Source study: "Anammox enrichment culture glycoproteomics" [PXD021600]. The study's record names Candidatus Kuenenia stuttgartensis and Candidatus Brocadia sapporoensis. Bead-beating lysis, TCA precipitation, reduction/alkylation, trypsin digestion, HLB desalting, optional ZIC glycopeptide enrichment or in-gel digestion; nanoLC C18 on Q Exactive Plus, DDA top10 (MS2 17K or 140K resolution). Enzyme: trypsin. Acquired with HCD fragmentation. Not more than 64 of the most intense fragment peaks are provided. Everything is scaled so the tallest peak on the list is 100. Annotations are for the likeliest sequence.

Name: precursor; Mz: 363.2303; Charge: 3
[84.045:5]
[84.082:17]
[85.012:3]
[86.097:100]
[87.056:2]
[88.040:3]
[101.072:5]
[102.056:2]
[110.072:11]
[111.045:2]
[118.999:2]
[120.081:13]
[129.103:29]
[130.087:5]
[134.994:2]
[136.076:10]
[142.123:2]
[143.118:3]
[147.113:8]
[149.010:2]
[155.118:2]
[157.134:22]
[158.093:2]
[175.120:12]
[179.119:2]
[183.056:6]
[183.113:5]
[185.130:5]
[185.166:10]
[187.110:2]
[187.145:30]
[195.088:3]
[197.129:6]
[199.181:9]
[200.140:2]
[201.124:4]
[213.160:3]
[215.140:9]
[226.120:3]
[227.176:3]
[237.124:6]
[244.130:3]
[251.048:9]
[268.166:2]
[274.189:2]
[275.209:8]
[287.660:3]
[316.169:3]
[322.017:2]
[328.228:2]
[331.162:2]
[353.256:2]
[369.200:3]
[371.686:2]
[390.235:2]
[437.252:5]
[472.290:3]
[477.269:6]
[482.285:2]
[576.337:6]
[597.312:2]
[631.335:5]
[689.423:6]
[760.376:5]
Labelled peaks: y_1 +K at 147.113; y_2 +K at 275.209; y_3 +D at 390.235; y_4 +S at 477.269; y_5 +V at 576.337; y_6 +L at 689.423; b_2 +AL at 185.130; y_1-H2O at 129.103; y_1-NH3 at 130.087; y_3-NH3^2 at 187.110; b_3-H2O at 268.166; a_2 at 157.134; int SDK at 331.162; immonium K-NH3 at 84.082; immonium L/I at 86.097; immonium D at 88.040
Sequences that fit: {"ALTLLVSDKK": 0.99}
Modified residues: none | Chemical formula: C49H90N12O15 | Theoretical neutral mass: 1086.6649 Da | Precursor error: +3.9 ppm | Intensity explained: 49% | Neutral mass: 1086.669 Da | Order not fixed by the main ion series: A1-L2, T3-L4